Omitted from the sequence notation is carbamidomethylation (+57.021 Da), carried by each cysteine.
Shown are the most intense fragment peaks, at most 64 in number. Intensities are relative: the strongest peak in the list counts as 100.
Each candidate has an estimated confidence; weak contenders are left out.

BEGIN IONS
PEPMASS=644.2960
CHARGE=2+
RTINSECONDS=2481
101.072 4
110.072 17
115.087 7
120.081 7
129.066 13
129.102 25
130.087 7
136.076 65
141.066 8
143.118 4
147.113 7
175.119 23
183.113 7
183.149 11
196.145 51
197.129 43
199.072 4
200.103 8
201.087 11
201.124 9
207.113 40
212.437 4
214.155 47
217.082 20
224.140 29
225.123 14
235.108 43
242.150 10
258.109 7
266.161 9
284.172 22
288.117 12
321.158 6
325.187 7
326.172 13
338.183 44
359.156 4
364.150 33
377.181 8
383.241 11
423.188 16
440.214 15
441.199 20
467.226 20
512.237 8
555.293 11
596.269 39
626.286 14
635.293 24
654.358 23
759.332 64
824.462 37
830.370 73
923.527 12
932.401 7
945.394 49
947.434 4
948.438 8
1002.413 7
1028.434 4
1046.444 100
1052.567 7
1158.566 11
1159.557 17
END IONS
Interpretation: QLTDAYEEYR
Confidence: confident
Lower-ranked matches: n/a
Monoisotopic mass: 1286.5779 Da | Error: -0.3 ppm | Organism: Clostridioides difficile | Measured neutral mass: 1286.577 Da | Residues the ladder does not order: Q1-L2
Interpreted peaks:
101.072: a1
136.076: imm(Y)
175.119: y1
199.072: TD-H2O internal
207.113: AY-CO internal
214.155: a2
217.082: TD internal
224.140: b2-H2O
225.123: b2-NH3
235.108: AY internal
242.150: b2
288.117: TDA internal
321.158: y2-NH3
325.187: b3-H2O
326.172: b3-NH3
338.183: y2
364.150: AYE internal
440.214: b4-H2O
441.199: b4-NH3
467.226: y3
512.237: b5-NH3
596.269: y4
635.293: parent-H2O²⁺
759.332: y5
830.370: y6
932.401: b8-H2O
945.394: y7
1028.434: y8-H2O
1046.444: y8

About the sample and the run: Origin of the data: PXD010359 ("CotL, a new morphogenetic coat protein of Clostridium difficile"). The sample under study is from Clostridioides difficile 630. Sample conditions: strain: 630; material: spores; extract: total spore proteins, urea 8 M. The enzyme used for digestion was trypsin. Spectra were acquired by HCD fragmentation; the instrument was Q Exactive HF.